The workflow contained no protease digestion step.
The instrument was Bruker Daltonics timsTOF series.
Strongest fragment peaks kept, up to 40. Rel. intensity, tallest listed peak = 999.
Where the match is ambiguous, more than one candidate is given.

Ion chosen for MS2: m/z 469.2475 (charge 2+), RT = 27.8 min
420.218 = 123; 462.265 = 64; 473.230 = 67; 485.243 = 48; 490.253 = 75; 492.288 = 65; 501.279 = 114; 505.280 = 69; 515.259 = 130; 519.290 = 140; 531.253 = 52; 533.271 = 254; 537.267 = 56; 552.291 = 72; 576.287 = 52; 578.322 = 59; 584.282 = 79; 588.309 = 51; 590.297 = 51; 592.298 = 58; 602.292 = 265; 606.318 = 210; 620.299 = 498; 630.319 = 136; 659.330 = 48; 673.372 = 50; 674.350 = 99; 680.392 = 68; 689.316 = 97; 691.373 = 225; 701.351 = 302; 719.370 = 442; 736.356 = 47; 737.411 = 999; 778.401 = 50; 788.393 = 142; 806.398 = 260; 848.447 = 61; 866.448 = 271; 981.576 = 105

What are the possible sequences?
AEGKFSVSL
Certainty: near certain
Could also be: nothing close

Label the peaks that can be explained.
[(737.411, "y7"), (620.299, "b6"), (719.370, "b7"), (701.351, "b7-H2O"), (866.448, "y8"), (602.292, "b6-H2O"), (806.398, "b8"), (533.271, "b5"), (691.373, "a7"), (788.393, "b8-H2O"), (515.259, "b5-H2O"), (420.218, "int. GKFS"), (552.291, "y5"), (505.280, "a5"), (680.392, "y6"), (462.265, "int. KFSV"), (848.447, "y8-H2O"), (592.298, "a6"), (778.401, "a8")]

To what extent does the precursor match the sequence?
-11.9 ppm, based on a calculated m/z of 469.2531.